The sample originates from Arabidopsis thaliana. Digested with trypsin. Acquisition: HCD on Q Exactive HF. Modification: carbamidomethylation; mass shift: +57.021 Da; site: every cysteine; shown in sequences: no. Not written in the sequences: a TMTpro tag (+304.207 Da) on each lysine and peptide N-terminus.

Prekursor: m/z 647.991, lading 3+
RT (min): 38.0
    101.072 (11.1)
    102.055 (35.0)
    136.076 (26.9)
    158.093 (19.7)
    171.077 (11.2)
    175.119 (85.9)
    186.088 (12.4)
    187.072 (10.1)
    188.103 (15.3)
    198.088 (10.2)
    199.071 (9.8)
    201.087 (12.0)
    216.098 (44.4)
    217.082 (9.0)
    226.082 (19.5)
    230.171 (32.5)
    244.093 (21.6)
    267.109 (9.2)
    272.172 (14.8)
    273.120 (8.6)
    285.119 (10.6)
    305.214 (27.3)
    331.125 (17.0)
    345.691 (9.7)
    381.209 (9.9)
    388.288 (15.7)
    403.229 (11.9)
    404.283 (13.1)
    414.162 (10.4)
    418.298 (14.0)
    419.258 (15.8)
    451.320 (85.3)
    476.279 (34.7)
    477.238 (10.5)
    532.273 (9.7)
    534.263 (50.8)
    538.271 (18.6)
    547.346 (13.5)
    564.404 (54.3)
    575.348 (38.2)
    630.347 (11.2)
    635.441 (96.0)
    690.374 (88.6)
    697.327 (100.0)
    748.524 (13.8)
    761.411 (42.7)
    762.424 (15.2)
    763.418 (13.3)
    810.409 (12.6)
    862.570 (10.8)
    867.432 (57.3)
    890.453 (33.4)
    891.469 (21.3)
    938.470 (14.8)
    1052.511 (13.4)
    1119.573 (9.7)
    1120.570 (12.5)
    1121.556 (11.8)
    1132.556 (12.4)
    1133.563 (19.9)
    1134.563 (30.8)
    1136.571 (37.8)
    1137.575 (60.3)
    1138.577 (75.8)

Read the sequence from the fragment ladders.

The precursor ion (m/z 647.991, charge 3+) has a neutral mass of 1940.951 Da.

y series read C-terminus first; origin at water plus a proton (19.018):
y1 175.119: +156.101 = R
y? 477.238: +302.119 = an unassigned stretch
y? 534.263: +57.025 = G
y? 697.327: +163.064 = Y
y? 810.409: +113.082 = L/I
y? 867.432: +57.023 = G
y? 938.470: +71.038 = A
y? 1052.511: +114.041 = N
Delta mass, final y ion to intact peptide (MH+): 889.45 = an unassigned stretch

Starting from a proton (1.007), the b series reads from the N-terminus:
b1 419.258: +418.251 = N with the terminal +304.21
b2 476.279: +57.021 = G
b3 575.348: +99.069 = V
b4 690.374: +115.026 = D
b5 761.411: +71.037 = A
b6 890.453: +129.042 = E
b? 1132.556: +242.103 = possibly N + Q (order not shown)

Result: NGVDAENAGLYG<302.119>R, incomplete where a mass is shown. L = Leu or Ile.

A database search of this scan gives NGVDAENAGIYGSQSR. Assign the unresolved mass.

- SQS: calculated 302.123, observed 302.119
The peptide's calculated mass is 1940.951 Da.

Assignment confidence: confident
Peak annotations:
101.072,imm. Q
102.055,imm. E
136.076,imm. Y
158.093,y1-NH3
175.119,y1
273.120,int GSQ
305.214,whole tag
419.258,b1
476.279,b2
477.238,y4
534.263,y5
575.348,b3
690.374,b4
697.327,y6
761.411,b5
810.409,y7
867.432,y8
890.453,b6
938.470,y9
1052.511,y10
1132.556,b9